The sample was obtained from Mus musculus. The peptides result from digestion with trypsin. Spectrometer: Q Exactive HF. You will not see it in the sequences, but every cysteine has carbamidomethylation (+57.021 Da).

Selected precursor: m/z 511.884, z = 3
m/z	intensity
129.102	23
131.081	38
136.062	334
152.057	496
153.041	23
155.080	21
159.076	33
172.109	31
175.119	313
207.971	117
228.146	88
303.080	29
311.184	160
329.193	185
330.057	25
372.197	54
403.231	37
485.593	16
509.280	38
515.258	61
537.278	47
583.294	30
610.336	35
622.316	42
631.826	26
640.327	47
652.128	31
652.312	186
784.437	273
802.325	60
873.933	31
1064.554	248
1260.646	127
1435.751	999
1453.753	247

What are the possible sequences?
RAT[+79.9663]PEPGDDGEPGR
ID confidence: 99%
Other candidates: none close

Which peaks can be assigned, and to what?
- y1, 175.119
- b2, 228.146
- b3-H3PO4, 311.184
- y3, 329.193
- y5, 515.258
- b5-H3PO4, 537.278

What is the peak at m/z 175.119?
Peak at m/z 175.119, assigned y1: the last residue (R), charge 1+.

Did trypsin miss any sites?
Yes, 1: after R1.